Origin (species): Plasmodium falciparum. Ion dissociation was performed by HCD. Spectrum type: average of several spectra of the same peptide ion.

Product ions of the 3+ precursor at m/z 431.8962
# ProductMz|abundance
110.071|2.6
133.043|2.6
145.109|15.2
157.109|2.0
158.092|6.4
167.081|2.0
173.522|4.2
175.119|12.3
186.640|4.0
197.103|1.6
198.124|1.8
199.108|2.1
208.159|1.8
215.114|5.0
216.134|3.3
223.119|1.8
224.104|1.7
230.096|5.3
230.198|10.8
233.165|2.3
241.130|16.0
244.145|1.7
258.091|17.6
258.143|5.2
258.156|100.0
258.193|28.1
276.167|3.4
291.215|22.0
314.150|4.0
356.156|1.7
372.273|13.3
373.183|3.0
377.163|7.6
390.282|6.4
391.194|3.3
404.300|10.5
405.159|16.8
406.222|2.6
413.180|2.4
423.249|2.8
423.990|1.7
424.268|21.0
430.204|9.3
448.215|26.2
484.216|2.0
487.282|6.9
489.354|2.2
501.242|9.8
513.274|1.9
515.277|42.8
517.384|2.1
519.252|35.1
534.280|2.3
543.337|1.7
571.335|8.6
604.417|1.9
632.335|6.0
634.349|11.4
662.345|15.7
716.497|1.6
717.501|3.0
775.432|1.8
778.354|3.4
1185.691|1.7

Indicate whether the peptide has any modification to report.
Reportable modification: yes; an iTRAQ 4-plex tag on the N-terminus and carbamidomethylation on C3.

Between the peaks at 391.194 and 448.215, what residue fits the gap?
The two peaks differ by 57.021; this matches glycine (G), residue mass 57.021.

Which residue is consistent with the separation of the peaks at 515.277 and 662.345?
The gap amounts to 147.068; the matching residue is phenylalanine (F) at residue mass 147.068.

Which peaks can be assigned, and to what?
175.12	y1 +R
276.17	y2 +T
391.19	y3 +D
448.22	y4 +G
519.25	y5 +A
632.34	y6 +L
258.19	b1 +[+144.1021]-I
515.28	b3 +PC[+57.0215]
662.35	b4 +F
775.43	b5 +L
157.11	y1-H2O
158.09	y1-NH3
258.16	y2-H2O
373.18	y3-H2O
430.20	y4-H2O
501.24	y5-H2O
230.20	a1
487.28	a3
634.35	a4
230.10	int PC[+57.0215]-CO
258.09	int PC[+57.0215]
405.16	int PC[+57.0215]F
133.04	Imm-C(cam)
145.11	whole tag

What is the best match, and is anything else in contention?
[+144.1021]-IPC[+57.0215]FLAGDTR
Match probability: 99%